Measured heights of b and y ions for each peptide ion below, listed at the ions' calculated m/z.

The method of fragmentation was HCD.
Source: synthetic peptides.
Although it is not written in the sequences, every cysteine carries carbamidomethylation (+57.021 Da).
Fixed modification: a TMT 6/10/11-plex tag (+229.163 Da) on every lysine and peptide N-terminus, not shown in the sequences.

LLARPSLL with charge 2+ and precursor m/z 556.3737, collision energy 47
132.102, 100 (y1)
245.186, 190 (y2)
332.218, 40 (y3)
342.242, 190 (b4^2+)
343.254, 999 (b1)
390.768, 50 (b5^2+)
429.271, 250 (y4)
434.284, 50 (b6^2+)
456.338, 979 (b2)
490.826, 20 (b7^2+)
527.375, 569 (b3)
585.372, 50 (y5)
656.409, 170 (y6)
769.493, 180 (y7)

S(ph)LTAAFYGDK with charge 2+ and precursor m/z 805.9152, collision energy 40
376.276, 999 (y1)
397.169, 150 (b1)
491.303, 90 (y2)
548.324, 300 (y3)
682.337, 20 (b4)
711.387, 260 (y4)
753.375, 40 (b5)
858.456, 190 (y5)
900.443, 10 (b6)
929.493, 150 (y6)
1000.530, 70 (y7)
1101.578, 70 (y8)
1214.662, 40 (y9)

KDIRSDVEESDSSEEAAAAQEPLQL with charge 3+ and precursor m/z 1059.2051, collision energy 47
132.102, 180 (y1)
260.160, 190 (y2)
351.731, 260 (b2^2+)
373.245, 30 (y3)
408.273, 30 (b3^2+)
470.297, 70 (y4)
486.324, 50 (b4^2+)
587.353, 480 (b6^2+)
587.428, 140 (b1)
636.887, 60 (b7^2+)
701.409, 190 (b8^2+)
702.455, 999 (b2)
765.930, 240 (b9^2+)
809.446, 80 (b10^2+)
815.539, 40 (b3)
866.960, 689 (b11^2+)
910.476, 90 (b12^2+)
940.510, 80 (y9)
953.992, 130 (b13^2+)
1018.513, 200 (b14^2+)
1083.034, 150 (b15^2+)
1118.553, 50 (b16^2+)
1173.699, 70 (b6)

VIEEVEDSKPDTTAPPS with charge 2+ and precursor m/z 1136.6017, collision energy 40
203.103, 959 (y2)
300.155, 999 (y3)
329.239, 819 (b1)
442.323, 310 (b2)
571.365, 320 (b3)
700.408, 380 (b4)
744.422, 150 (b9^2+)
792.948, 20 (b10^2+)
799.476, 140 (b5)
850.461, 250 (b11^2+)
900.985, 40 (b12^2+)
928.519, 100 (b6)
951.509, 50 (b13^2+)
987.028, 10 (b14^2+)
1043.546, 210 (b7)
1130.578, 50 (b8)
1487.836, 10 (b9)

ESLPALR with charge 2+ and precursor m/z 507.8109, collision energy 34
175.119, 999 (y1)
288.203, 20 (y2)
359.213, 200 (b1)
446.245, 230 (b2)
456.293, 160 (y4)
559.329, 819 (b3)
569.377, 70 (y5)
656.409, 360 (y6)
727.419, 989 (b5)
840.503, 360 (b6)

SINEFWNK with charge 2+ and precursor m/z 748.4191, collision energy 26
317.202, 659 (b1)
376.276, 729 (y1)
430.286, 729 (b2)
490.319, 579 (y2)
544.329, 370 (b3)
673.372, 749 (b4)
676.398, 719 (y3)
820.440, 969 (b5)
823.466, 679 (y4)
952.509, 360 (y5)
1006.520, 340 (b6)
1066.552, 999 (y6)
1120.562, 360 (b7)
1179.636, 569 (y7)

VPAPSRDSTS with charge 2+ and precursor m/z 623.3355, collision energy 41
207.098, 30 (y2)
329.239, 440 (b1)
426.291, 30 (b2)
476.774, 30 (b7^2+)
497.328, 230 (b3)
565.258, 20 (y5)
652.290, 20 (y6)
681.413, 30 (b5)
749.342, 160 (y7)
820.380, 50 (y8)
917.432, 999 (y9)